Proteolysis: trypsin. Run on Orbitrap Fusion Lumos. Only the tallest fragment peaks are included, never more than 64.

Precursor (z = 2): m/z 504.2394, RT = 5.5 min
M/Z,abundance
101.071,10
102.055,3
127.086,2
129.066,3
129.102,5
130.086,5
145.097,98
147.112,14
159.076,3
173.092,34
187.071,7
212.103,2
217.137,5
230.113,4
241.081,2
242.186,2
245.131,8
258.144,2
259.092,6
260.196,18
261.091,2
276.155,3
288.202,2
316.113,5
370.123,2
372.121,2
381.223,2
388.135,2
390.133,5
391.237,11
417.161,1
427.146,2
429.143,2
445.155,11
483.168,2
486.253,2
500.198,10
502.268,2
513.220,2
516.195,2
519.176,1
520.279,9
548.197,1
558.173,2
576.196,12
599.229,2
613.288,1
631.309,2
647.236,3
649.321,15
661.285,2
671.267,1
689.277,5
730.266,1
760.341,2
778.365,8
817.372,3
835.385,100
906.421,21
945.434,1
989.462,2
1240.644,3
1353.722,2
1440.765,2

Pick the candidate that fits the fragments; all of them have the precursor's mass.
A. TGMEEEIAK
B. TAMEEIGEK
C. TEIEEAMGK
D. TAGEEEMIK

D, namely TAGEEEMIK. b and y ions matched: 4 for A, 5 for B, 2 for C and 10 for D.

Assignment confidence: 99%
Labelled peaks: y1 at 147.112, y2 at 260.196, y3 at 391.237, y4 at 520.279, y5 at 649.321, y6 at 778.365, y7 at 835.385, y8 at 906.421, b2 at 173.092, b3 at 230.113, y1-H2O at 129.102, y1-NH3 at 130.086, y2-H2O at 242.186, y4-H2O at 502.268, y5-H2O at 631.309, y7-H2O at 817.372, b3-H2O at 212.103, b6-H2O at 599.229, b7-H2O at 730.266, a2 at 145.097, int AG-CO at 101.071, int AG at 129.066, int GE-CO at 159.076, int GE at 187.071, int MI-CO at 217.137, int EE-H2O at 241.081, int MI at 245.131, int EE at 259.092, int EM at 261.091, int GEE at 316.113, int EEE-H2O at 370.123, int EEM-H2O at 372.121, int EEE at 388.135, int EEM at 390.133, int GEEE at 445.155, int EEEM at 519.176, immonium E at 102.055